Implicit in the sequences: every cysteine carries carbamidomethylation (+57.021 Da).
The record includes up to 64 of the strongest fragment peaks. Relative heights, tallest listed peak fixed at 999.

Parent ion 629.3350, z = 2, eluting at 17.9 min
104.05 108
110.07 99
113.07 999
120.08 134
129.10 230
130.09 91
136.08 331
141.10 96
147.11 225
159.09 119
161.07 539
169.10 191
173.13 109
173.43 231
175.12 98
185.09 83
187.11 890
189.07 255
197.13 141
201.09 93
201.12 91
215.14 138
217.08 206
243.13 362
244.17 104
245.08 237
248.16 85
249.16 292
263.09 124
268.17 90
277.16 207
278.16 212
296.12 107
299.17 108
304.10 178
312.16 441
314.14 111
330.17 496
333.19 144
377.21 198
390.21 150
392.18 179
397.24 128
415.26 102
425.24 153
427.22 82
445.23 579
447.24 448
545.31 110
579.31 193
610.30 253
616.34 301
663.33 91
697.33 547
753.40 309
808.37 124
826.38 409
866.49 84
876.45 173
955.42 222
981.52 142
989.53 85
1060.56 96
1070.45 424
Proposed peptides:
  IYDIHALQER | high, 90%
Precursor error: +3.3 ppm; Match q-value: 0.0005; Cleavage: one end was not made by the enzyme; Order taken from the database: I1-Y2, L7-E9
Interpreted peaks: immonium H (110.07), immonium Y (136.08), y(1)+ (175.12), a(2)+ (249.16), b(2)+ (277.16), y(6)++ (377.21), b(3)+ (392.18), y(4)+ (545.31), y(5)+ (616.34), y(6)+ (753.40), y(7)+ (866.49), y(8)+ (981.52)

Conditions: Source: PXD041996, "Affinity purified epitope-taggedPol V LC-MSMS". Source species: Arabidopsis thaliana. Experimental condition: strain: T87 cell line; material: cultured cells; genotype: stably expressing 3xFLAG-10xHis-NRPE1 and GFP; extract: anti-FLAG affinity purified Pol V complex; medium: JPL3 medium. Digestion protease: trypsin. Precursors were fragmented using HCD; instrument: Q Exactive.